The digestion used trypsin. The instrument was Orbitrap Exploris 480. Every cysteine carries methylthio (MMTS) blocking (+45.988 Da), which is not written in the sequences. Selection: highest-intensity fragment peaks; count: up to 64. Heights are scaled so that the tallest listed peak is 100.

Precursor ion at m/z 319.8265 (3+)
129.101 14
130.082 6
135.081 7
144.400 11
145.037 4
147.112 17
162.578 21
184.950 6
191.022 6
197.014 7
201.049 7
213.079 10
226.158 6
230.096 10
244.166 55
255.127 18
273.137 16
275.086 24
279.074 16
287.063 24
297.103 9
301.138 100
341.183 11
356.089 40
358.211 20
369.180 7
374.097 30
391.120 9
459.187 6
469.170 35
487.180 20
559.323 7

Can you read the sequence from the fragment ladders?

The 3+ precursor at m/z 319.8265 corresponds to a neutral mass of 956.458 Da.

Reading from the C-terminal end, the y series starts at water plus a proton (19.018):
y1 147.112: +128.094 = K
y2 244.166: +97.054 = P
y3 358.211: +114.045 = N
Final y -> MH+: 599.25 = residues left unassigned

b series | from N-terminus | start H+ (1.007):
b2 287.063: +286.056 = a gap that fits C(+45.99) + H (order open)
b3 374.097: +87.034 = S
b4 487.180: +113.083 = L/I

From b 487.180, y 358.211 and the neutral mass: 113.08 = L/I

Combined: {286.056}SLLNPK. These steps give only the mass of each gap. Any L could be I.

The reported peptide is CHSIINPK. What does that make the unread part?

286.056 = C(mmts)H (calculated 286.056)
Calculated mass 956.457 Da; observed 956.458 Da.

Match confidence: 0.99
Peak annotations: 129.101 (y1-H2O), 147.112 (y1), 226.158 (y2-H2O), 244.166 (y2), 287.063 (b2), 341.183 (y3-NH3), 356.089 (b3-H2O), 358.211 (y3), 374.097 (b3), 459.187 (a4), 469.170 (b4-H2O), 487.180 (b4)